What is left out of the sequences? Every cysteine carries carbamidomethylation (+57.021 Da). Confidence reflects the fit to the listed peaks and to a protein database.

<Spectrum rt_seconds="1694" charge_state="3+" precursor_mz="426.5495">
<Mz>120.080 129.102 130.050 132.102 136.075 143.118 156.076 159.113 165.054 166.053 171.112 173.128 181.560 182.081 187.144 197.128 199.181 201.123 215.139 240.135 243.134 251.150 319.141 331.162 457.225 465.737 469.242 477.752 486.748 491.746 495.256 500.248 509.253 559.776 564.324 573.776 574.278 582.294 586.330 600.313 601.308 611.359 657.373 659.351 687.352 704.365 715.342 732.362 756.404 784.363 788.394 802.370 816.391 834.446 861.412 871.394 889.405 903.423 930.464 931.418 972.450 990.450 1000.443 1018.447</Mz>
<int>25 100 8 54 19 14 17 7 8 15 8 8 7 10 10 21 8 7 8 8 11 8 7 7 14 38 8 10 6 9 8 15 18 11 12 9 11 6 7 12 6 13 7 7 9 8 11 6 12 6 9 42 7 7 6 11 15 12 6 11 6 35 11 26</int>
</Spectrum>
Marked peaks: 132.102 is y1 +L; 331.162 is b3 +KSD; 930.464 is b8; 465.737 is b8²⁺; 509.253 is b9²⁺ +S; 573.776 is b10²⁺ +E; 243.134 is y2-H2O; 457.225 is b8-NH3²⁺; 500.248 is b9-H2O²⁺; 574.278 is b10²⁺+i
Rank 1: KSDQSRLDSEL [90%]
Modifications: none
Molecular formula: C51H88N16O22
Error: +0.6 ppm
Matched intensity: 21%
Cleavages seen: 4 of 10
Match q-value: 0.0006
Protein match: Keratin, type II cytoskeletal 1 (KRT1, P04264)
Neutral mass: 1276.627 Da
Order not shown by the fragments: K1-D3, Q4-D8

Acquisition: Source species: Homo sapiens. The peptides come from proteins digested with chymotrypsin. Fragmentation: HCD; instrument: Orbitrap Eclipse.